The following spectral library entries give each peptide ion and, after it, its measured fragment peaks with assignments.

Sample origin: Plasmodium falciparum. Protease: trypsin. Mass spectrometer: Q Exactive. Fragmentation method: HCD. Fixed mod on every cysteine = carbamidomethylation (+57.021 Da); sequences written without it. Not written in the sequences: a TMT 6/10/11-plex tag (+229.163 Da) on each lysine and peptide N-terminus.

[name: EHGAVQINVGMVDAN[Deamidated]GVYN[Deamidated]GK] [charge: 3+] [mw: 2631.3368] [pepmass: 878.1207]
(110.072) 2 "immonium H"
(113.071) 2
(136.076) 6 "immonium Y"
(145.061) 2
(159.076) 1 "internal DA-28"
(161.074) 3 "internal GM-28"
(169.097) 2
(173.150) 2
(176.160) 2
(186.124) 3 "internal NV-28"
(187.071) 2 "internal DA"
(188.160) 1
(189.069) 5 "internal GM"
(197.129) 3
(203.121) 3
(214.119) 8 "internal NV"
(214.155) 2 "internal QI-28"
(215.103) 3 "internal VD"
(225.123) 2
(226.119) 2
(228.134) 10 "internal VQ"
(230.170) 25 "whole tag"
(242.150) 2 "internal QI"
(243.116) 2
(244.093) 2 "internal AN[Deamidated]G"
(244.129) 2
(248.181) 2
(248.640) 2 "b2(2+)"
(263.153) 2
(271.140) 5 "internal NVG"
(272.124) 3 "internal N[Deamidated]GV"
(277.150) 12 "b3(2+)"
(288.137) 2 "internal VGM"
(297.156) 2
(298.671) 4
(312.669) 27 "b4(2+)"
(315.166) 2
(327.203) 1 "internal INV"
(331.218) 2 "a1"
(338.182) 3
(339.166) 3
(346.143) 2 "internal MVD"
(348.205) 11
(356.193) 4 "internal QIN"
(359.213) 9 "b1"
(362.203) 21 "b5(2+)"
(365.193) 1 "internal HGAV"
(370.716) 14
(376.276) 10 "y1"
(403.165) 2 "internal GMVD"
(412.235) 13
(417.227) 1 "b6-18(2+)"
(425.731) 2 "y6-17(2+)"
(426.232) 72 "b6(2+)"
(432.294) 2
(433.297) 100 "y2"
(438.235) 2
(458.188) 1
(460.263) 2
(468.277) 3 "a2"
(468.777) 5
(482.774) 15 "b7(2+)"
(493.252) 2
(496.272) 11 "b2"
(502.319) 3
(517.285) 3
(525.798) 3
(526.300) 3
(530.314) 1 "y3-18"
(530.791) 2 "b8-18(2+)"
(531.282) 2 "b8-17(2+)"
(531.298) 2 "y3-17"
(531.784) 3
(539.796) 22 "b8(2+)"
(548.324) 35 "y3"
(553.293) 12 "b3"
(566.819) 3
(589.330) 7 "b9(2+)"
(595.330) 2
(596.335) 8 "a4"
(609.327) 5 "b10-17(2+)"
(609.829) 6 "b10-17(2+) M+1"
(617.841) 6 "b10(2+)"
(624.330) 37 "b4"
(695.404) 7 "a5"
(711.388) 22 "y4"
(723.398) 35 "b5"
(740.425) 3
(810.456) 3 "y5"
(823.461) 3 "a6"
(851.457) 23 "b6"
(867.478) 11 "y6"
(936.547) 2 "a7"
(964.542) 5 "b7"
(982.505) 6 "y7"
(1053.542) 3 "y8"
(1078.585) 6 "b8"
(1168.569) 3 "y9"
(1234.674) 2 "b10"
(1235.678) 2 "b10 M+1"
$$$$
Conf.: near certain, 99%

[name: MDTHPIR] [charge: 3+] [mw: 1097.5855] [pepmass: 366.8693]
(110.072) 100 "immonium H"
(111.056) 5
(111.069) 1
(112.087) 2 "immonium R-17"
(113.071) 1
(114.103) 2
(115.087) 3
(116.071) 4
(120.081) 2
(122.071) 3
(132.044) 1
(133.097) 1
(136.076) 3
(138.066) 1
(150.066) 2
(156.113) 3
(158.060) 1
(158.092) 8 "y1-17"
(166.061) 3
(166.098) 1
(167.093) 6
(170.121) 2
(173.150) 4
(175.119) 45 "y1"
(175.156) 3
(176.160) 4
(178.061) 1
(183.149) 18 "internal PI-28"
(186.153) 2
(188.160) 3
(193.109) 2
(193.131) 4 "y3(2+)"
(195.088) 6
(204.077) 1
(211.119) 3 "internal TH-28"
(211.144) 6 "internal PI"
(213.921) 3
(221.103) 2 "internal TH-18"
(222.087) 2
(223.142) 11
(228.171) 3
(229.155) 1
(229.167) 1
(230.170) 49 "whole tag"
(235.119) 1 "internal HP"
(239.114) 5 "internal TH"
(243.174) 2
(247.197) 2
(248.181) 18
(251.150) 1
(253.166) 1
(255.145) 2
(261.661) 2 "y4(2+)"
(271.176) 5 "y2-17"
(273.212) 3
(288.203) 12 "y2"
(288.223) 1
(298.188) 3
(301.208) 2
(303.089) 2
(316.231) 1
(321.666) 1
(329.239) 1
(333.216) 7 "a1"
(339.234) 6
(343.678) 2
(361.211) 10 "b1"
(371.231) 1
(374.260) 1
(376.276) 10
(378.237) 3
(385.256) 49 "y3"
(404.253) 5
(433.297) 3
(445.276) 7
(475.235) 2
(476.238) 54 "b2"
(522.315) 2 "y4"
(533.260) 4
(533.296) 1
(549.291) 8 "a3"
(553.237) 2
(559.275) 6 "b3-18"
(577.285) 9 "b3"
$$$$
Conf.: near certain, 98%